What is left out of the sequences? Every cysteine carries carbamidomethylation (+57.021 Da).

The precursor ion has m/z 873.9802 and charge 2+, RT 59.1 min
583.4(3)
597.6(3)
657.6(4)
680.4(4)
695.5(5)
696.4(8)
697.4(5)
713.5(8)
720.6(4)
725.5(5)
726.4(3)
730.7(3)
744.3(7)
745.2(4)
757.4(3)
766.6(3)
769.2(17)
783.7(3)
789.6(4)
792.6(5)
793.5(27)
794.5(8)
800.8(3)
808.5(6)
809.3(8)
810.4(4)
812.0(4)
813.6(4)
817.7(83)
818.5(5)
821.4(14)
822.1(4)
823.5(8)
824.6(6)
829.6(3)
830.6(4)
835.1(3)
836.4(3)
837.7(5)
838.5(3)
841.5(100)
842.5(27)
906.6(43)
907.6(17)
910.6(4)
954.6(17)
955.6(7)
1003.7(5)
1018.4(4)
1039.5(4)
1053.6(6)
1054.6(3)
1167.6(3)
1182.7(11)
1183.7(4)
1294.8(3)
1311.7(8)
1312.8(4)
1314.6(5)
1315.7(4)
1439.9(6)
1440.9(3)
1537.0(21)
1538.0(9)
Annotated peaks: y7 = 841.5, y8 +L = 954.6, y9 +V = 1053.6, y10 +E = 1182.7, y11 +E = 1311.7, y12 +K = 1439.9, y13 +P = 1537.0, y13^2 = 769.2, y14^2 +P = 817.7, b7 = 793.5, b8 +L = 906.6, b9 +P = 1003.7, y7-H2O = 823.5, b7 iso1 = 794.5, y7 iso1 = 842.5, b8 iso1 = 907.6, y8 iso1 = 955.6, y9 iso1 = 1054.6, y10 iso1 = 1183.7, y11 iso1 = 1312.8, y12 iso1 = 1440.9, y13 iso1 = 1538.0
Candidates, best first:
#1 LPPKEEVLPPLEEEK | high, 99%
PTMs: none
Molecular formula: C80H131N17O26
Theoretical neutral mass: 1745.9451 Da
Matched intensity: 69%
From protein: P110 membrane protein (p110, Q600G1)
Position in protein: 842-856

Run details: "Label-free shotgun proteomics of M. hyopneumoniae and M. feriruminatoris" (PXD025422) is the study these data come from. Organisms in this study: Mesomycoplasma hyopneumoniae 232 and Mycoplasma feriruminatoris. Sample details: strain: 232; material: cells; medium: Hayflick medium without glucose with 0.5% sodium pyruvate; time: 48 h growth. The digest was prepared with trypsin. The spectra come from LTQ Orbitrap Velos, and fragmentation was by CID. Expect fragment mass errors of up to 0.5 m/z.